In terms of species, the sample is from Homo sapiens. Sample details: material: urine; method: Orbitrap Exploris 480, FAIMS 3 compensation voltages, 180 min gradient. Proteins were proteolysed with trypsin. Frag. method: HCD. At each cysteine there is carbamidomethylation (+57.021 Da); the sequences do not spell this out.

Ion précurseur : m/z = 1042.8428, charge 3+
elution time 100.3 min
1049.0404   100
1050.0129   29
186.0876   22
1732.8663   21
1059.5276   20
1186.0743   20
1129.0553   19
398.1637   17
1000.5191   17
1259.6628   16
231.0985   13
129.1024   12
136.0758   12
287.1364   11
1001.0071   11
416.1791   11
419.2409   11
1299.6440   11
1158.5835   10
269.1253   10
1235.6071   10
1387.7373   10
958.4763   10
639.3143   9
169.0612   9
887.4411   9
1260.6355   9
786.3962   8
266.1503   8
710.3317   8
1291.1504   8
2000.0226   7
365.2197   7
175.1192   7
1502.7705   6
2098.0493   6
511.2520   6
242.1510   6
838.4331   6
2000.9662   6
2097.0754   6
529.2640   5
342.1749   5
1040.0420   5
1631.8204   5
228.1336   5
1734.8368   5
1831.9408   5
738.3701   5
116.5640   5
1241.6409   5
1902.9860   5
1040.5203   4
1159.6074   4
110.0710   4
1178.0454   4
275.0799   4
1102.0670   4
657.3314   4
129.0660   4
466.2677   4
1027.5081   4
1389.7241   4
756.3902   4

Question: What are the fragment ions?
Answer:
y19^2: 1049.0404
b2: 186.0876
y15: 1732.8663
y9: 1059.5276
y21^2: 1186.0743
y20^2: 1129.0553
b4-H2O: 398.1637
y18^2: 1000.5191
y11: 1259.6628
TE internal: 231.0985
imm. Y: 136.0758
b3: 287.1364
b4: 416.1791
y3: 419.2409
y23^2: 1299.6440
y10: 1158.5835
b3-H2O: 269.1253
y22^2: 1235.6071
y12: 1387.7373
y8: 958.4763
b2-NH3: 169.0612
y7: 887.4411
y6: 786.3962
PPA internal: 266.1503
y18: 2000.0226
PPAV internal: 365.2197
y1: 175.1192
y13: 1502.7705
b5-H2O: 511.2520
IQ internal: 242.1510
y19: 2097.0754
b5: 529.2640
y19-H2O^2: 1040.0420
y14: 1631.8204
QV internal: 228.1336
y16: 1831.9408
b7-H2O: 738.3701
y11-H2O: 1241.6409
y17: 1902.9860
y19-NH3^2: 1040.5203
NC internal: 275.0799
b6: 657.3314
PPAVT internal: 466.2677
b7: 756.3902

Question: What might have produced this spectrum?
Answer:
* GQTEIQVNCPPAVTEN[Deamidated]KTVTATFGYPFR - 0.99

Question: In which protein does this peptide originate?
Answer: Synaptophysin-like protein 1 (SYPL1, Q16563), residues 56 to 83.

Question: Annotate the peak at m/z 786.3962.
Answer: m/z 786.3962 is labelled y6, which refers to the last 6 residues (FGYPFR), charge 1+.